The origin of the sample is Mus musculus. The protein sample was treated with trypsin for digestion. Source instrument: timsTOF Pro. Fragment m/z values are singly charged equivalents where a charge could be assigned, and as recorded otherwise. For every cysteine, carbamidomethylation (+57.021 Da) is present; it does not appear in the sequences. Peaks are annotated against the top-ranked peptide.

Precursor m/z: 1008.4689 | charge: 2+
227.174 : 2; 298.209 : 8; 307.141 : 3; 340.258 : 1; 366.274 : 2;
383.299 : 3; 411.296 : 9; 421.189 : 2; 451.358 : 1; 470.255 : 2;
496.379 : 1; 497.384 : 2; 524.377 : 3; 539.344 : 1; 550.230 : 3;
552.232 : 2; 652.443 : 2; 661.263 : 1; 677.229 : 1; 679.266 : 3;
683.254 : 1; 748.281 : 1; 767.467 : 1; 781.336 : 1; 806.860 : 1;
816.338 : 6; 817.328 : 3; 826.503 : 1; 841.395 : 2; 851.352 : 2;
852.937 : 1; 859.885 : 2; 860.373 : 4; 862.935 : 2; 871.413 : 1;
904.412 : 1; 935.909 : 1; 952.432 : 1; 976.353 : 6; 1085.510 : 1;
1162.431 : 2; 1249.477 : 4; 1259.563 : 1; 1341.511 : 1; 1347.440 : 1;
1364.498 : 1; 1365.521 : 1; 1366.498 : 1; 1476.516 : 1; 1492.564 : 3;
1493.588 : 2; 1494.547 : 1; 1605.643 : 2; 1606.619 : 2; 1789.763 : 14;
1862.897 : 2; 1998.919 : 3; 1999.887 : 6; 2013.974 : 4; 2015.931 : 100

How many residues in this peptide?
16 residues.

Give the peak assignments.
[(307.141, "y2"), (421.189, "y3"), (550.230, "y4"), (679.266, "y5"), (816.338, "y6"), (976.353, "y7"), (1162.431, "y8"), (1249.477, "y9"), (1364.498, "y10"), (1492.564, "y11"), (1605.643, "y12"), (1789.763, "y14"), (227.174, "b2"), (298.209, "b3"), (411.296, "b4"), (524.377, "b5"), (652.443, "b6"), (767.467, "b7"), (661.263, "y5-H2O"), (851.352, "y13-NH3^2+"), (383.299, "a4"), (2015.931, "precursor")]

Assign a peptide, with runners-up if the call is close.
* LLALLQDSWCHEENCK | 0.99

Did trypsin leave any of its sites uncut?
Zero missed sites.

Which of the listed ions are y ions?
y2, y3, y4, y5, y6, y7, y8, y9, y10, y11, y12 and y14.

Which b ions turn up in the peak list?
b2, b3, b4, b5, b6 and b7.